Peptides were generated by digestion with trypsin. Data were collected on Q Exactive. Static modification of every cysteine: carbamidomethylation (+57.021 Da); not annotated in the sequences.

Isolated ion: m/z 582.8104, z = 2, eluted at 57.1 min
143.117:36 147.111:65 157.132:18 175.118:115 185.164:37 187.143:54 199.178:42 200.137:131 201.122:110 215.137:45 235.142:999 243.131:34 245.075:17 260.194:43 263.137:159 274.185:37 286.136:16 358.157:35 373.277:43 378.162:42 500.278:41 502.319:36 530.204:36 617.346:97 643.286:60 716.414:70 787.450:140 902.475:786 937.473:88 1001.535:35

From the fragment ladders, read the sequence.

The neutral mass calculated from the precursor m/z 582.8104 and charge 2+ is 1163.606 Da.

The y ladder begins at 19.018 (water plus a proton) and is read from the C-terminus:
y1 147.111: +128.093 = K
y2 260.194: +113.083 = L/I
y3 373.277: +113.083 = L/I
y4 502.319: +129.042 = E
y5 617.346: +115.027 = D
y6 716.414: +99.068 = V
y7 787.450: +71.036 = A
y8 902.475: +115.025 = D
y9 1001.535: +99.060 = V
Intact peptide (MH+) less the final y ion: 163.08 = Y

The b-ion series, read from the N-terminus, with a start of 1.007 (one proton):
b2 263.137: +262.130 = a gap that fits V + Y (order open)
b3 378.162: +115.025 = D

Matched peptide: YVDAVDELLK. Calculated mass: 1163.607 Da. The masses do not tell L from I, so that choice is not read from the ladders.

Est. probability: 0.99
Interpreted peaks:
  147.11 y1
  215.14 int(EL-28)
  235.14 a2
  243.13 int(EL)
  245.08 int(DE)
  260.19 y2
  263.14 b2
  286.14 int(VDA)
  358.16 int(DEL)
  373.28 y3
  378.16 b3
  502.32 y4
  617.35 y5
  716.41 y6
  787.45 y7
  902.48 y8
  1001.54 y9